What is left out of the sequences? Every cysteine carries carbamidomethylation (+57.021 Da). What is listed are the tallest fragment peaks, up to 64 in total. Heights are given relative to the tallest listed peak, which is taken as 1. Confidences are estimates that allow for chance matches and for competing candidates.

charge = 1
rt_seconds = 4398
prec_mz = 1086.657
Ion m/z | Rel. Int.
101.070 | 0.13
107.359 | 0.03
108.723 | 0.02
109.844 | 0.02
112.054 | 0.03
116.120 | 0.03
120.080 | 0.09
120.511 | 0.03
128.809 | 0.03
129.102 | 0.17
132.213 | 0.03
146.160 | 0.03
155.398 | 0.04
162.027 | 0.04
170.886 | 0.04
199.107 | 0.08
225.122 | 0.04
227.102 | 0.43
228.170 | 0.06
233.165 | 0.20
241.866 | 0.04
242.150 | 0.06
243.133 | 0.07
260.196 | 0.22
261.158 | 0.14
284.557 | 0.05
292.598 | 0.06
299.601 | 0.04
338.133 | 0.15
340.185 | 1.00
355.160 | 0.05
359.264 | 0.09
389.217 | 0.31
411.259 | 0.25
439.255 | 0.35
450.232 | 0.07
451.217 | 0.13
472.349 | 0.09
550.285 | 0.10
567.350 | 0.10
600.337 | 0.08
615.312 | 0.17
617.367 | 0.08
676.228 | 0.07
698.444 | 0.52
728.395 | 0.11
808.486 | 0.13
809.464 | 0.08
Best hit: FLQPELVKL (prob. 0.99)
Mods: none
Monoisotopic mass: 1085.6485 Da
Explained intensity: 60%
Backbone bonds with an ion: 5 of 8
Precursor neutral mass: 1085.650 Da
Order not shown by the fragments: F1-L2, P4-E5, K8-L9
Assigned peaks:
ion	m/z
imm(Q)	101.070
imm(F)	120.080
a_2	233.165
y_2	260.196
b_2	261.158
PEL internal	340.185
QPE internal	355.160
y_3	359.264
b_3	389.217
PELV internal	439.255
y_4	472.349
PELVK internal	567.350
b_5	615.312
y_6	698.444
b_6	728.395
y_7-H2O	808.486

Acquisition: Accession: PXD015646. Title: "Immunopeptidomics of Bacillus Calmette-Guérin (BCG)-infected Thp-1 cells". Sample conditions: organism: Homo sapiens infected with Mycobacterium bovis BCG; strain: THP-1; material: macrophage-like cells (PMA-differentiated); treatment: infection with BCG-GFP; extract: HLA class I-bound peptides (W6/32 immunoprecipitation); fraction: pooled odd HPLC fractions. The peptides were analyzed without enzymatic digestion. Spectrometer: Orbitrap Fusion Lumos.